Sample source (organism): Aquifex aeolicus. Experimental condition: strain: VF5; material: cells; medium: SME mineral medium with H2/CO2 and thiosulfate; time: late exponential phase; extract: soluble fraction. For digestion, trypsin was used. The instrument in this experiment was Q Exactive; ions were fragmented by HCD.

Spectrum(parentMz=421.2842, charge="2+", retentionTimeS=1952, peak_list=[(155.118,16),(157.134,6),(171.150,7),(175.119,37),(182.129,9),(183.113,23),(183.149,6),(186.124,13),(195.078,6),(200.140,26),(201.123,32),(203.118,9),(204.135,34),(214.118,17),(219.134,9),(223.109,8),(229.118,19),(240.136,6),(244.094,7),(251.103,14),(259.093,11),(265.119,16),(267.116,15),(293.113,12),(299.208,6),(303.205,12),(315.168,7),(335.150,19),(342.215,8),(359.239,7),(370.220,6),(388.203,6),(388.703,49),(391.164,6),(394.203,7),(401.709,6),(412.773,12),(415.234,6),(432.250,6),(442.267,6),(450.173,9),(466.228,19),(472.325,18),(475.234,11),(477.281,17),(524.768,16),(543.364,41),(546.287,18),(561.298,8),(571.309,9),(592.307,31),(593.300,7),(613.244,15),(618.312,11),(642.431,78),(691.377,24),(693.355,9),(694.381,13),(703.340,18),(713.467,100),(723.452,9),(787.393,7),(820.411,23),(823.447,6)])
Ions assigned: 175.119 -> y1+ +R, 359.239 -> y3+ +AL, 472.325 -> y4+ +I, 543.364 -> y5+ +A, 642.431 -> y6+ +V, 713.467 -> y7+ +A, 200.140 -> b2+ +KA, 299.208 -> b3+ +V, 342.215 -> y3-NH3+, 182.129 -> b2-H2O+, 183.113 -> b2-NH3+, 412.773 -> precursor-NH3++
Candidate sequences:
1. KAVAIALR (confidence 0.99)
PTMs: none
Chemical formula: C38H72N12O9
Calculated monoisotopic mass: 840.5545 Da
Precursor error: -0.8 ppm
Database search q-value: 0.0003
From protein: ATP-dependent protease ATPase subunit HslU (hslU, O66574)
Location: 34-41
Taxon: Aquifex aeolicus
Neutral mass: 840.554 Da